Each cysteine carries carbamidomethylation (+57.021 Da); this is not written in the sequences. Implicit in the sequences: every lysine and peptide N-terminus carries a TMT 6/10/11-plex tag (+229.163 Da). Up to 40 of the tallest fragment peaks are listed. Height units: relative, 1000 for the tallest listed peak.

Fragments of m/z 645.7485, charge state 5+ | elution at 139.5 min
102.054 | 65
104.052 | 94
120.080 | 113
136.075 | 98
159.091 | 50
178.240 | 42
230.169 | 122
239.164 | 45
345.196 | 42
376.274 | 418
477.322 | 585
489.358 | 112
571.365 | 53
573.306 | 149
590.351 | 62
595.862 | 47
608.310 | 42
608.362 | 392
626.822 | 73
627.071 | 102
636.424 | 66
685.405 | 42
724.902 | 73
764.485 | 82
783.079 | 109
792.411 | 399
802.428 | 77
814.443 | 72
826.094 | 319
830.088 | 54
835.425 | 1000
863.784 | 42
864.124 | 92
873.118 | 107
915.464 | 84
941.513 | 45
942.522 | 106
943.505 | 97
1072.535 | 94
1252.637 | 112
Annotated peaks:
m/z 376.27: y1 +K
m/z 477.32: y2 +T
m/z 239.16: y2^2
m/z 608.36: y3 +M
m/z 345.20: b1 +D
m/z 573.31: b3 +ID
m/z 595.86: b6^2 +FLK
m/z 724.90: b8^2 +EE
m/z 915.46: b11^2 +EHD
m/z 792.41: b15^3
m/z 1252.64: b16^2 +E
m/z 835.43: b16^3
m/z 873.12: b17^3 +I
m/z 590.35: y3-18
m/z 102.05: E immonium
m/z 104.05: M immonium
m/z 120.08: F immonium
m/z 230.17: whole tag
First choice: DIDFLKEEEHDRFLEEIMTK
Confidence: 99%
Molecular formula: C136[13C]12H233N30[15N]3O44S
Calculated mass: 3223.7044 Da
Error: +0.5 ppm
Share of listed intensity explained: 68%
Backbone bonds with an ion: 10 of 19
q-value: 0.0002
Protein's organism: Felis catus
Order not fixed by the main ion series: I2-D3, F4-K6, E9-D11, R12-E15

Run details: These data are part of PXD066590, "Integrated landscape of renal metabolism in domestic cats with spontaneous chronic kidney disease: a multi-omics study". The sample under study is from Felis catus. The sample: material: kidney cortex. Proteolysis: trypsin. MS/MS acquired on Orbitrap Fusion Lumos.